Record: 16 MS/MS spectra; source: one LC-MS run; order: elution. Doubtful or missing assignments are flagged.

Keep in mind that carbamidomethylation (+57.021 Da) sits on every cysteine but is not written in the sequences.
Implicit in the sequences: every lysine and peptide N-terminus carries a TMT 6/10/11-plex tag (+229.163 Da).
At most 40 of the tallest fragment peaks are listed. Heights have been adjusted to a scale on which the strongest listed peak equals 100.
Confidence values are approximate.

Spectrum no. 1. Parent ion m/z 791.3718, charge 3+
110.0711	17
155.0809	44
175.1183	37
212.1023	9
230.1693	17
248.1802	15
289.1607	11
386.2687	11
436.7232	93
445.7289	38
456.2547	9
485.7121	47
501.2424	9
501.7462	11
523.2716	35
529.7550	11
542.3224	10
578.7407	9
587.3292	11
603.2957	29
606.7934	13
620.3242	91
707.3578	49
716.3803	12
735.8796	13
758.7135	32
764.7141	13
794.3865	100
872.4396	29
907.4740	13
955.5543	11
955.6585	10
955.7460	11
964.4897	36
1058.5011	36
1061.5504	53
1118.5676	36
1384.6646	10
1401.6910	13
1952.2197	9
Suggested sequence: RSS(ph)GTGDEGPGPGLSSPPHNR with an M+1 precursor (0.40); else RS(ph)SGTGDEGPGPGLSSPPHNR with an M+1 precursor (0.40); else RSSGT(ph)GDEGPGPGLSSPPHNR with an M+1 precursor (0.15)
Too few site-determining ions to place the modification firmly.
Labelled peaks, assuming the first:
110.0711: Imm-H
155.0809: int GP
175.1183: y1
212.1023: int GPG
230.1693: cleaved tag
289.1607: y2
386.2687: b1
436.7232: b7-H3PO4 2+
445.7289: y8-NH3 2+
485.7121: b7 2+
501.2424: b8-H3PO4 2+
501.7462: b8-H3PO4 2+ 13C
523.2716: y4
529.7550: b9-H3PO4 2+
542.3224: b3-H3PO4
578.7407: b9 2+
603.2957: y5-NH3
606.7934: b11-H3PO4 2+
620.3242: y5
707.3578: y6
794.3865: y7
872.4396: b7-H3PO4
907.4740: y8
964.4897: y9
1058.5011: b9-H3PO4
1061.5504: y10
1118.5676: y11
1384.6646: y14-NH3
1401.6910: y14

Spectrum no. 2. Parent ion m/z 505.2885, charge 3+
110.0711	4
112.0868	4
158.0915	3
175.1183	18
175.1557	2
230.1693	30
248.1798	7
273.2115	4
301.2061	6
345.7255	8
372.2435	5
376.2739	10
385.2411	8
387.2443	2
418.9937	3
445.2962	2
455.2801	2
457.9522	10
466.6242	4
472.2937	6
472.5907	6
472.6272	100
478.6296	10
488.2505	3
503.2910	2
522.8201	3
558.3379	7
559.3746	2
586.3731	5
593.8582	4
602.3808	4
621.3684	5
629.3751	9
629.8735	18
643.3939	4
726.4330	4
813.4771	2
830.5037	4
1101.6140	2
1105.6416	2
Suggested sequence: AAAAAAGGGGAAAAGLR with an M+1 precursor (0.75); else AAAAAEAAALEGLR (0.05); else other (0.20)
Different peptides fit this precursor.
Labelled peaks, assuming the first:
112.0868: Imm-R-NH3
158.0915: y1-NH3
175.1183: y1
230.1693: cleaved tag
273.2115: a1
301.2061: b1
372.2435: b2
558.3379: y6
629.3751: y7

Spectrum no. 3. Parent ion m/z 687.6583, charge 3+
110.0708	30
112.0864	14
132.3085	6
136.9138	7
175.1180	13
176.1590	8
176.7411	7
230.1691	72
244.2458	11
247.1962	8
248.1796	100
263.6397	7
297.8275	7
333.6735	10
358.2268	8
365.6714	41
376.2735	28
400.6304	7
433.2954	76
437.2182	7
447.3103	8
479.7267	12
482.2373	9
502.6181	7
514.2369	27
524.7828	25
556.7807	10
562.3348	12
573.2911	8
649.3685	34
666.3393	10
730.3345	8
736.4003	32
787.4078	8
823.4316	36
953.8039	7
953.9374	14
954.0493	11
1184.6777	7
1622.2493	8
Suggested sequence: HTM(ox)DVES(ph)LSSSEGK (0.98)
Calculated monoisotopic mass: 2059.9539 Da
Mass error: -0.4 ppm
Matched intensity: 55%
Backbone bonds with an ion: 8 of 13
Labelled peaks:
110.0708: Imm-H
230.1691: cleaved tag
365.6714: b4 2+
376.2735: y1
433.2954: y2
479.7267: b6 2+
514.2369: b7-H3PO4 2+
562.3348: y3
649.3685: y4
666.3393: b4-CH4SO
730.3345: b4
736.4003: y5
823.4316: y6

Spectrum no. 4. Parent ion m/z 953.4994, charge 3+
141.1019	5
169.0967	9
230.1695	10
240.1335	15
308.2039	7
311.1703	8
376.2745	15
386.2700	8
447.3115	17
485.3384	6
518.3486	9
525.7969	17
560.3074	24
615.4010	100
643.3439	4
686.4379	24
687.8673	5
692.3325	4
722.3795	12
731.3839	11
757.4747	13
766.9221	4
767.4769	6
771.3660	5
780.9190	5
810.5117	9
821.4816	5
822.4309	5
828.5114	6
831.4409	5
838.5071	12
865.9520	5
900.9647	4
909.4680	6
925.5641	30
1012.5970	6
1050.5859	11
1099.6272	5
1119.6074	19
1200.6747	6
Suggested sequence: RVPANAPDS(ph)PSASVTSSPAAAPAAK (0.99)
Calculated monoisotopic mass: 2857.4741 Da
Mass error: +0.8 ppm
Matched intensity: 92%
Backbone bonds with an ion: 16 of 24
Labelled peaks:
141.1019: int PA-CO
169.0967: int PA
230.1695: cleaved tag
240.1335: int PAA
308.2039: y4 2+
311.1703: int PAAA
376.2745: y1
386.2700: b1
447.3115: y2
485.3384: b2
518.3486: y3
525.7969: b8 2+
560.3074: b9-H3PO4 2+
615.4010: y4
686.4379: y5
687.8673: b12-H3PO4 2+
692.3325: b11-H2O 2+
731.3839: b13-H3PO4 2+
757.4747: y6
767.4769: b5
771.3660: b13-H2O 2+
780.9190: b14-H3PO4 2+
810.5117: a6
821.4816: b6-NH3
828.5114: y7
831.4409: b15-H3PO4 2+
838.5071: b6
925.5641: y8
1012.5970: y9
1050.5859: b8
1099.6272: y10
1119.6074: b9-H3PO4
1200.6747: y11

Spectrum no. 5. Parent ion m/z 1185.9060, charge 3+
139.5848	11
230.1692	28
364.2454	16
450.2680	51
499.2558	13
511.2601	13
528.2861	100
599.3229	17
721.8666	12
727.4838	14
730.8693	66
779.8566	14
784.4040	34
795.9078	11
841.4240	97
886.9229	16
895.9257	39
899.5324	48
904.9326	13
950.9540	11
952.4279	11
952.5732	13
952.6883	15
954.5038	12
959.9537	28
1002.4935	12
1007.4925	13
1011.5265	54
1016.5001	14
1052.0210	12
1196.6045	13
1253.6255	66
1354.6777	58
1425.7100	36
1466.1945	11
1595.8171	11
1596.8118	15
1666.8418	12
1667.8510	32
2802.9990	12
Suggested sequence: AKS(ph)GDGGTSSGN(deam)GTGDAGLATGGQGLGGGAAPGQAR with an M+1 precursor (0.90)
Calculated monoisotopic mass: 3553.6800 Da
Matched intensity: 85%
Backbone bonds with an ion: 14 of 35
Labelled peaks:
230.1692: cleaved tag
364.2454: b3-H3PO4 2+
450.2680: b5-H3PO4 2+
499.2558: b5 2+
511.2601: y5-NH3
528.2861: y5
599.3229: y6
727.4838: b3-H3PO4
730.8693: b12-H3PO4 2+
779.8566: b12 2+
784.4040: y9
841.4240: y10
895.9257: b16-H3PO4 2+
899.5324: b5-H3PO4
954.5038: y11
959.9537: b18-H3PO4 2+
1011.5265: y12
1016.5001: b19-H3PO4 2+
1052.0210: b20-H3PO4 2+
1196.6045: y14
1253.6255: y15
1354.6777: y16
1425.7100: y17
1595.8171: y19
1596.8118: y19 13C
1666.8418: y20
1667.8510: y20 13C

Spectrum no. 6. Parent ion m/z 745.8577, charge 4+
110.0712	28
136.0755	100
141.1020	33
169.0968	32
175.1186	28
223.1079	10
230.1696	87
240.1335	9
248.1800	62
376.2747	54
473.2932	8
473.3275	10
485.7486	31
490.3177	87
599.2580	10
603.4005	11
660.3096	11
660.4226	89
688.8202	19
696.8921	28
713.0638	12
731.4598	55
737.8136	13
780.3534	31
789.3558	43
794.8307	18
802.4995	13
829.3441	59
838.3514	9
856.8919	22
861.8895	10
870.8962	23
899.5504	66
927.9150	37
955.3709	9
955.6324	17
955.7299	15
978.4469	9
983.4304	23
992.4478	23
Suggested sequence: GAAS(ph)NRSDEYGGGGSYNQPAAGLNK with an M+1 precursor (0.55); else GAASNRS(ph)DEYGGGGSYNQPAAGLNK with an M+1 precursor (0.45)
Too few site-determining ions to place the modification firmly.
Labelled peaks, assuming the first:
136.0755: Imm-Y
141.1020: int PA-CO
169.0968: int PA
230.1696: cleaved tag
240.1335: int PAA
376.2747: y1
473.2932: y2-NH3
485.7486: b8-H3PO4 2+
490.3177: y2
599.2580: b9 2+
603.4005: y3
660.3096: b11-H3PO4 2+
660.4226: y4
688.8202: b12-H3PO4 2+
731.4598: y5
737.8136: b12 2+
789.3558: b15-H3PO4 2+
794.8307: b14 2+
802.4995: y6
829.3441: b15-H2O 2+
838.3514: b15 2+
870.8962: b16-H3PO4 2+
899.5504: y7
927.9150: b17-H3PO4 2+

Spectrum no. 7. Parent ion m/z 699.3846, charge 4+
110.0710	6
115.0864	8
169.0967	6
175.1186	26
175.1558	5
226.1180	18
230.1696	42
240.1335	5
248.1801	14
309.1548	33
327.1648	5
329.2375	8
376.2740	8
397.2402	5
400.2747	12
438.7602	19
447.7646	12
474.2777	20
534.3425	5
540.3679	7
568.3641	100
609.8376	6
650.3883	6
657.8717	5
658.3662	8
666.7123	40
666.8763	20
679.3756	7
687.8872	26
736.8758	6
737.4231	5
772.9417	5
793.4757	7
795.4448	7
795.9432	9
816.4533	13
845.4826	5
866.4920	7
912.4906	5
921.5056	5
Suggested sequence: VAPAPQTAVSAVPPAAGGVRPTS(ph)ARR with an M+1 precursor (0.60); else VAPAPQTAVSAVPPAAGGVRPT(ph)SARR with an M+1 precursor (0.30)
Too few site-determining ions to place the modification firmly.
Labelled peaks, assuming the first:
175.1186: y1
230.1696: cleaved tag
240.1335: int APA
309.1548: int PQT-H2O
327.1648: int PQT
329.2375: b1
400.2747: b2
540.3679: a4
568.3641: b4
687.8872: y14-H3PO4 2+
736.8758: y14 2+
737.4231: y15-H3PO4 2+
772.9417: y16-H3PO4 2+
793.4757: b6
816.4533: y17-H3PO4 2+

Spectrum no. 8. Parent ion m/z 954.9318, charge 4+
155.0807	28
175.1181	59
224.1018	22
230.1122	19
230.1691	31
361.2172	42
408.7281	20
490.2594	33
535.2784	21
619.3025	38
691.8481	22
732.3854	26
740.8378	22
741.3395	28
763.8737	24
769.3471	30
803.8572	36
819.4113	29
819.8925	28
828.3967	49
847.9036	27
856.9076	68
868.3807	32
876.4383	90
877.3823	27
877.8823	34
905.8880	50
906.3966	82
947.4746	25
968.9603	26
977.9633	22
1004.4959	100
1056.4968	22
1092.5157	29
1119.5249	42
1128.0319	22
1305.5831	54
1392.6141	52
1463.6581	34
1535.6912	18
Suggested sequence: GTGSQRPSS(ph)AGGGAGSEGPGSSAAAASGEDGAGSLEESVR with an M+2 precursor (0.55); else GTGSQRPS(ph)SAGGGAGSEGPGSSAAAASGEDGAGSLEESVR with an M+2 precursor (0.35)
Too few site-determining ions to place the modification firmly.
Labelled peaks, assuming the first:
155.0807: int GP
175.1181: y1
230.1122: int SAA
230.1691: cleaved tag
361.2172: y3
408.7281: b6 2+
490.2594: y4
535.2784: b9-H3PO4 2+
619.3025: y5
691.8481: b14-H3PO4 2+
732.3854: y6
740.8378: b14 2+
741.3395: b14 2+ 13C
763.8737: b16-H3PO4 2+
769.3471: b15 2+
803.8572: b16-H2O 2+
819.4113: y7
828.3967: b17-H3PO4 2+
856.9076: b18-H3PO4 2+
868.3807: b17-H2O 2+
876.4383: y8
877.3823: b17 2+
877.8823: b17 2+ 13C
905.8880: b18 2+
906.3966: b18 2+ 13C
947.4746: y9
1004.4959: y10
1056.4968: b23-H3PO4 2+
1119.5249: y11
1305.5831: y13
1392.6141: y14
1463.6581: y15

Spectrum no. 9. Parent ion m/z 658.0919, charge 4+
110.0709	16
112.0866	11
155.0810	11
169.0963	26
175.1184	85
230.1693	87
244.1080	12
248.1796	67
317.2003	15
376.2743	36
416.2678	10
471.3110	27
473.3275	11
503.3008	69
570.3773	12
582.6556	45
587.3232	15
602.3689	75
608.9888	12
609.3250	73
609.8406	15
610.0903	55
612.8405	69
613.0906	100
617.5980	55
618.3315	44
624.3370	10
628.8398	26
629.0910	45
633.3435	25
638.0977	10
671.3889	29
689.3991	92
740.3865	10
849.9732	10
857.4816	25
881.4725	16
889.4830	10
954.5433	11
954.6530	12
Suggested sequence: SVSVSPALES(ph)RPLSSM(ox)ASSVRR with an M+1 precursor (0.35); else SVSVSPALESRPLS(ph)SM(ox)ASSVRR with an M+1 precursor (0.25); else SVSVSPALESRPLSS(ph)M(ox)ASSVRR with an M+1 precursor (0.25); else other (0.15)
Too few site-determining ions to place the modification firmly.
Labelled peaks, assuming the first:
112.0866: Imm-R-NH3
175.1184: y1
230.1693: cleaved tag
317.2003: b1
416.2678: b2
503.3008: b3
587.3232: y5-NH3
602.3689: b4
633.3435: p-H3PO4 4+
671.3889: b5-H2O
689.3991: b5
857.4816: b7

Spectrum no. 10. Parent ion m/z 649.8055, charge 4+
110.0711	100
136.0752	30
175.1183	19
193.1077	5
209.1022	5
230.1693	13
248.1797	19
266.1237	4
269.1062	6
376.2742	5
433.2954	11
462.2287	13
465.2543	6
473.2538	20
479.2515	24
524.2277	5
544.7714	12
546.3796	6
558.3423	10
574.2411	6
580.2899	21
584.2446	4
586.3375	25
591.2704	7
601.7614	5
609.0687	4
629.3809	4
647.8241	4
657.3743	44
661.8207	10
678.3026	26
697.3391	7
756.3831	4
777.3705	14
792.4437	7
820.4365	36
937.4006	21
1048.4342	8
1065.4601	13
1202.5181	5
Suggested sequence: ENIAYHMAYAHQCVSEASER with an M+1 precursor (0.99)
Calculated monoisotopic mass: 2594.1845 Da
Matched intensity: 88%
Backbone bonds with an ion: 16 of 19
Labelled peaks:
110.0711: Imm-H
136.0752: Imm-Y
175.1183: y1
209.1022: int AH
230.1693: cleaved tag
266.1237: int HQ
269.1062: int HM
462.2287: y4
473.2538: b2
479.2515: b6 2+
524.2277: y9-H2O 2+
544.7714: b7 2+
558.3423: a3
574.2411: y5-NH3
580.2899: b8 2+
586.3375: b3
591.2704: y5
601.7614: y10 2+
629.3809: a4
657.3743: b4
661.8207: b9 2+
678.3026: y6
697.3391: b10 2+
777.3705: y7
792.4437: a5
820.4365: b5
937.4006: y8
1048.4342: y9-NH3
1065.4601: y9
1202.5181: y10

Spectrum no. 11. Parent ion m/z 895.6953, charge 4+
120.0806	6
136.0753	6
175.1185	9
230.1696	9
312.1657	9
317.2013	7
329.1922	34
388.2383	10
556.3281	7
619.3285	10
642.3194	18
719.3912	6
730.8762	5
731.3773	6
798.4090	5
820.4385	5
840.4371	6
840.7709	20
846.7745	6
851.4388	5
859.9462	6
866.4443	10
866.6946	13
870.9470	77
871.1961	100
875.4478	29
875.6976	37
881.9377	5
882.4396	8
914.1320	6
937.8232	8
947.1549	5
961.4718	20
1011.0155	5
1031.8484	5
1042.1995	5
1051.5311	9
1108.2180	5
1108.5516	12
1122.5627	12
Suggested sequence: SAPAYTFGGRPGS(ph)TRPPLGPGPADYGVPSEPGR with an M+2 precursor (0.70); else SAPAYTFGGRPGST(ph)RPPLGPGPADYGVPSEPGR with an M+2 precursor (0.15)
Too few site-determining ions to place the modification firmly.
Labelled peaks, assuming the first:
120.0806: Imm-F
136.0753: Imm-Y
175.1185: y1
230.1696: cleaved tag
312.1657: y3-NH3
317.2013: b1
329.1922: y3
388.2383: b2
556.3281: b4
619.3285: b10 2+
642.3194: y6
719.3912: b5
730.8762: b13-H3PO4 2+
731.3773: b13-H3PO4 2+ 13C
798.4090: y8
820.4385: b6
881.9377: y18 2+
882.4396: y18 2+ 13C
961.4718: y9

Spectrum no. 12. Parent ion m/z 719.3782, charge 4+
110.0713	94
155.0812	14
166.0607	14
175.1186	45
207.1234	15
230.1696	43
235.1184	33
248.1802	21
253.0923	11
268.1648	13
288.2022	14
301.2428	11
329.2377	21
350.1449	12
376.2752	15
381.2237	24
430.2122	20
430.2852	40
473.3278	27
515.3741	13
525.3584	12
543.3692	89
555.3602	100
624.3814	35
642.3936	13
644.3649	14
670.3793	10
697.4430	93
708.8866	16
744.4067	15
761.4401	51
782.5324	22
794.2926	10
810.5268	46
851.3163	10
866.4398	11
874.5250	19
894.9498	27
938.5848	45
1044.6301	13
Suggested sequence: VTLPGIQPHDEAEDGILHS(ph)PAVLR with an M+1 precursor (0.99)
Calculated monoisotopic mass: 2872.4687 Da
Matched intensity: 90%
Backbone bonds with an ion: 15 of 23
Labelled peaks:
110.0713: Imm-H
155.0812: int PG
175.1186: y1
207.1234: int PH-CO
230.1696: cleaved tag
235.1184: int PH
253.0923: int HD
268.1648: int LPG
288.2022: y2
301.2428: a1
329.2377: b1
350.1449: int PHD
381.2237: y7-H3PO4 2+
430.2122: y7 2+
430.2852: b2
515.3741: a3
525.3584: b3-H2O
543.3692: b3
555.3602: y5
624.3814: y6-H3PO4
644.3649: b10 2+
697.4430: b5
708.8866: b11 2+
744.4067: b12 2+
761.4401: y7-H3PO4
782.5324: a6
810.5268: b6
866.4398: b14 2+
874.5250: y8-H3PO4
894.9498: b15 2+
938.5848: b7
1044.6301: y10-H3PO4

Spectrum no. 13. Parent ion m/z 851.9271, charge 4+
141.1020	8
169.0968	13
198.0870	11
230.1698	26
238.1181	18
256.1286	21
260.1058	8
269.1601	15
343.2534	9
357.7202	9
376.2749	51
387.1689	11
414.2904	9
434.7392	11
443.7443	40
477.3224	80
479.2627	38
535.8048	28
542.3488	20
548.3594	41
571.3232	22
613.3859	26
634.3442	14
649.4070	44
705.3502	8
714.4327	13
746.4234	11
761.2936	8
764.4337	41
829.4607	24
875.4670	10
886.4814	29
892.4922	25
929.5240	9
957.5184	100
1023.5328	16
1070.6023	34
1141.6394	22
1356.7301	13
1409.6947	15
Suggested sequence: IAQATDGALASGAMGT(ph)GVLPASMMQDTATK with an M+1 precursor (0.70); else IAQATDGALAS(ph)GAMGTGVLPASMMQDTATK with an M+1 precursor (0.30)
Too few site-determining ions to place the modification firmly.
Labelled peaks, assuming the first:
141.1020: int PA-CO
169.0968: int PA
230.1698: cleaved tag
238.1181: int PAS-H2O
256.1286: int PAS
260.1058: int MQ
343.2534: b1
376.2749: y1
387.1689: int PASM
414.2904: b2
477.3224: y2
542.3488: b3
548.3594: y3
613.3859: b4
649.4070: y4
705.3502: y11 2+
714.4327: b5
746.4234: y5-H2O
764.4337: y5
829.4607: b6
875.4670: y6-NH3
886.4814: b7
892.4922: y6
929.5240: a8
957.5184: b8
1023.5328: y7
1070.6023: b9
1141.6394: b10
1356.7301: b13
1409.6947: y11

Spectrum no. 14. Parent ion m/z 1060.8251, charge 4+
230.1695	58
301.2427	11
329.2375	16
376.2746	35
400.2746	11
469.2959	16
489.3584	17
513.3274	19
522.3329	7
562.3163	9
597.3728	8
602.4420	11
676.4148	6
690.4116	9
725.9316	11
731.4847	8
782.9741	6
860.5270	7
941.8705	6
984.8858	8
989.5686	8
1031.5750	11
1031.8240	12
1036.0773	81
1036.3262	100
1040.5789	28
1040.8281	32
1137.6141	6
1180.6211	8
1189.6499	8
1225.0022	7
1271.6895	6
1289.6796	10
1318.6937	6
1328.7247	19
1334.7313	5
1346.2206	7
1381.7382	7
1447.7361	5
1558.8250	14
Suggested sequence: VAS(ph)AAGKPAWALSSEQVEKLEEAEEEELLK with an M+2 precursor (0.90); else VAS(ph)AAGKPAWALSSEQ(deam)VEKLEEAEEEELLK with an M+1 precursor (0.10)
Deamidation and a 13C precursor both add about 1 Da.
Calculated monoisotopic mass: 4237.2582 Da
Matched intensity: 42%
Backbone bonds with an ion: 13 of 29
Labelled peaks, assuming the first:
230.1695: cleaved tag
301.2427: a1
329.2375: b1
376.2746: y1
400.2746: b2
469.2959: b3-H3PO4
489.3584: y2
513.3274: b7-H3PO4 2+
562.3163: b7 2+
597.3728: b9-H3PO4 2+
602.4420: y3
690.4116: b10-H3PO4 2+
725.9316: b11-H3PO4 2+
731.4847: y4
860.5270: y5
989.5686: y6
1137.6141: y15 2+
1189.6499: y8
1318.6937: y9
1447.7361: y10

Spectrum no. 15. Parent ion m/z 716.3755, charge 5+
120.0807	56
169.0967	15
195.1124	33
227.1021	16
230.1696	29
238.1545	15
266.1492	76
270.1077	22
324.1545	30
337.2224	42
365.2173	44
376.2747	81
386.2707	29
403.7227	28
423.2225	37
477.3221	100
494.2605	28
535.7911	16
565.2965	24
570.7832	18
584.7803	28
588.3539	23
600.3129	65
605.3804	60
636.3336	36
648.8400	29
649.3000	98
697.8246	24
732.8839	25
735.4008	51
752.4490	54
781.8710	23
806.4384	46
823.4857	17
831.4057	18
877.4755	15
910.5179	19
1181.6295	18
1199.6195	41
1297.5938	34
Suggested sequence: RPSSSSS(ph)GLEPPAVPPEVAAAVAAESAFQTK with an M+1 precursor (0.30); else RPSSSS(ph)SGLEPPAVPPEVAAAVAAESAFQTK with an M+1 precursor (0.20); else RPSSS(ph)SSGLEPPAVPPEVAAAVAAESAFQTK with an M+1 precursor (0.15); else RPSS(ph)SSSGLEPPAVPPEVAAAVAAESAFQTK with an M+1 precursor (0.10); else other (0.25)
Too few site-determining ions to place the modification firmly.
Labelled peaks, assuming the first:
120.0807: Imm-F
169.0967: int PA
195.1124: int PP
227.1021: int EP
230.1696: cleaved tag
266.1492: int PPA
324.1545: int EPP
365.2173: int PPAV
376.2747: y1
386.2707: b1
423.2225: int VPPE
477.3221: y2
494.2605: int PPEVA
535.7911: b9-H3PO4 2+
565.2965: int PPEVAA
584.7803: b9 2+
588.3539: y3-NH3
600.3129: b10-H3PO4 2+
605.3804: y3
648.8400: b11-H3PO4 2+
649.3000: b10 2+
697.8246: b11 2+
732.8839: b13-H3PO4 2+
752.4490: y4
781.8710: b13 2+
823.4857: y5
831.4057: b14 2+
910.5179: y6
1181.6295: y9
1199.6195: b10-H3PO4
1297.5938: b10

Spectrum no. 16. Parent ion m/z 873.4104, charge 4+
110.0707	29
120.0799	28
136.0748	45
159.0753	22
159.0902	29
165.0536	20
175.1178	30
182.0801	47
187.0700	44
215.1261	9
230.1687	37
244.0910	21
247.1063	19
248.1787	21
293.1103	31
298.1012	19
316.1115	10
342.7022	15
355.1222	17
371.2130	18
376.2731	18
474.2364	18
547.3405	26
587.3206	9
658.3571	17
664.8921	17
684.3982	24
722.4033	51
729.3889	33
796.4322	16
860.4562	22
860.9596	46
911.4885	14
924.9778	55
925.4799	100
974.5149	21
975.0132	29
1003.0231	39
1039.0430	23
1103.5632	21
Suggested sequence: EDLAALEKDFEEVGAESAEGAGEGEGEEY with an M+2 precursor (0.90)
Calculated monoisotopic mass: 3487.6044 Da
Matched intensity: 63%
Backbone bonds with an ion: 11 of 28
Labelled peaks:
120.0799: Imm-F
136.0748: Imm-Y
182.0801: y1
230.1687: cleaved tag
244.0910: int GEG
293.1103: y2-H2O
298.1012: int EGE-H2O
316.1115: int EGE
474.2364: b2
587.3206: b3
658.3571: b4
664.8921: b8 2+
722.4033: b9 2+
729.3889: b5
860.4562: b11 2+
860.9596: b11 2+ 13C
924.9778: b12 2+
925.4799: b12 2+ 13C
974.5149: b13 2+
975.0132: b13 2+ 13C
1003.0231: b14 2+

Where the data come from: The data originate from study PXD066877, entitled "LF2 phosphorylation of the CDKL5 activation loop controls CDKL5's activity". The sample is from Chlamydomonas reinhardtii. Conditions of this sample: method: TMT 6-plex, Q Exactive Plus. Cleaved with trypsin. Which fragmentation method? HCD.